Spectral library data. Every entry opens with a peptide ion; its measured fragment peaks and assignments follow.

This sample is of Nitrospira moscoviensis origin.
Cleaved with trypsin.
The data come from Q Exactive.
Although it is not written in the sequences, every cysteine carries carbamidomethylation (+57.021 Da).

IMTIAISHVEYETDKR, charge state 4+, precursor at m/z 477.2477
133.085 4
136.075 4 Imm-Y
142.121 6
143.117 5
149.044 4
157.133 15 internal IA-CO
160.078 17
167.055 9
168.054 5
169.133 80
172.114 4
175.118 25 y(1)
185.127 7 internal IA
187.143 100 internal TI-CO
197.102 6 internal SH-CO
197.127 7 internal TI-H2O
205.099 9 internal MT-CO
208.071 4
209.139 7 internal HV-CO
215.084 7 internal MT-H2O
215.138 17 internal TI
217.136 46 a(2)
225.042 9
225.097 27 internal SH
226.042 5
233.093 9 internal MT
237.133 6 internal HV
239.094 15
240.094 10
241.091 6
245.130 7 b(2)
286.177 6
295.102 5
296.102 8
299.060 8
303.212 90 y(2)
324.164 9 internal SHV
328.168 5 b(3)-H2O
338.181 5 internal ISH
340.204 3
370.120 9
381.224 5
391.207 5
409.214 11 internal AISH
418.240 4 y(3)
453.208 5 internal SHVE
480.292 5
508.282 11
519.285 8 y(4)
588.782 12 y(9)++
632.298 13 y(10)++
648.327 7 y(5)
688.842 7 y(11)++
724.357 18 y(12)++
729.412 4
781.399 3
811.388 15 y(6)
922.426 5 y(7)-H2O
923.417 4
940.433 36 y(7)
1039.498 31 y(8)
1176.558 4 y(9)
1177.561 5 y(9) isotope
1263.586 8 y(10)
Est. probability: 0.99

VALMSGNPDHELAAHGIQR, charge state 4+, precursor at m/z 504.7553
143.117 28 a(2)
147.112 21
149.044 15
153.586 15
157.132 21
159.091 31
167.054 40
169.097 12
169.132 42
170.059 14
171.112 39 b(2)
175.119 27 y(1)
188.102 16
203.088 11
209.058 13
216.097 18
217.136 13
218.148 16
233.128 40
239.094 21
244.163 13
263.084 10
280.111 28
299.060 47
300.061 49
300.135 14
301.028 14
301.058 20
310.156 19
326.164 32
345.978 17
372.175 14
378.210 15
400.984 15
410.186 12
416.038 14
417.029 14
418.993 100
423.221 17
454.697 17
473.281 36 y(4)
551.303 15
565.264 25
566.303 22 y(10)++
604.282 30
610.338 19 y(5)
612.362 12
618.356 38
625.310 17
672.344 40 y(12)++
678.343 21
682.372 17
703.351 45
748.317 11
752.415 20 y(7)
755.411 21
760.336 12
792.410 17
801.391 31 y(15)++
850.430 23
865.495 23 y(8)
1116.907 12
1664.115 14
1881.557 17
Est. probability: 0.99

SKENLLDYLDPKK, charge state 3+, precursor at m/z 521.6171
110.070 9
120.079 14
129.102 67 y(1)-H2O
130.064 7
130.085 8 y(1)-NH3
133.085 16
136.075 84 Imm-Y
147.111 12 y(1)
149.044 5
153.595 4
157.132 4
158.091 7
167.054 23
175.118 32
177.110 4
178.115 6
185.163 5
186.632 4 y(3)++
192.101 7
193.096 8
199.179 9
216.133 10 b(2)
223.062 7
226.153 42
227.174 10
229.117 7
232.138 6
237.122 100
241.090 4
244.092 5
244.164 10
249.157 7
251.100 5
265.117 15
271.175 9
272.656 10
275.205 6 y(2)
299.060 41
301.056 42
322.138 8
328.195 6
334.174 9
345.223 7
346.971 7
357.173 6 internal ENL
361.026 4
372.258 67 y(3)
418.994 10
444.292 11
459.219 8 b(4)
487.283 11 y(4)
496.231 4
505.277 10
544.307 6 y(9)-NH3++
555.276 9 b(5)-NH3
557.373 18
572.302 13 b(5)
600.370 9 y(5)
720.441 6
763.428 7 y(6)
766.370 9
777.457 67
800.414 10 b(7)
878.459 12 y(7)
Est. probability: 0.99